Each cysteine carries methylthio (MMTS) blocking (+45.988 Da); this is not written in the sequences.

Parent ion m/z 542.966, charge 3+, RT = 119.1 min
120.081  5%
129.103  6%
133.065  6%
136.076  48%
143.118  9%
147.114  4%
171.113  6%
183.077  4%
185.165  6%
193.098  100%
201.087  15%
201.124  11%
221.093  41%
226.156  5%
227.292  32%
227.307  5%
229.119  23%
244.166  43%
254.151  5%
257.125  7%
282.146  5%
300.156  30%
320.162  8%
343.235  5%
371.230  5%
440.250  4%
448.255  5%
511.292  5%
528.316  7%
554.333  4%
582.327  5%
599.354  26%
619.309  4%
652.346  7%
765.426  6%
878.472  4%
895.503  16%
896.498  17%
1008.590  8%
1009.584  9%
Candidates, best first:
- GYVEAVLNS[-18.0106]LAANVPK (prob. 0.85)
Modified residues: dehydration on S9
Theoretical neutral mass: 1625.8777 Da
Matched intensity: 86%
Bonds covered: 10 of 15
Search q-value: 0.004
Neutral mass: 1625.876 Da
Order taken from the database: G1-Y2, E4-A5, N8-L10, A12-N13
Fragment annotation:
193.098 → a2+
136.076 → imm. Y
244.166 → y2+
221.093 → b2+
300.156 → int(VEA)
599.354 → y6+
229.119 → int(VE)
896.498 → y9+ iso1
895.503 → y9+
201.087 → int(EA)
201.124 → int(VE-CO)
143.118 → int(AV-CO)
1008.590 → y10+
320.162 → b3+
528.316 → y5+
257.125 → int(AAN)
129.103 → y1-H2O+
171.113 → int(AV)
254.151 → int(S[-18.0106]LA)
226.156 → y2-H2O+
511.292 → y5-NH3+
282.146 → int(VEA-H2O)
582.327 → y6-NH3+
343.235 → y3+
448.255 → y9++
619.309 → b6+
147.114 → y1+
878.472 → y9-NH3+
183.077 → int(EA-H2O)
440.250 → y4-NH3+
554.333 → y11++

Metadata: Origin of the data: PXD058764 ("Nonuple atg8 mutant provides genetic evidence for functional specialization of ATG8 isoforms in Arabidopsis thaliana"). The sample analysed here came from Arabidopsis thaliana. Sample conditions: strain: Col-0; material: seedlings, 7-day-old; extract: streptavidin pull-down of biotinylated proteins, on-bead trypsin digest. The protease used was trypsin. Instrument used: Orbitrap Exploris 480. Fragmentation used: HCD.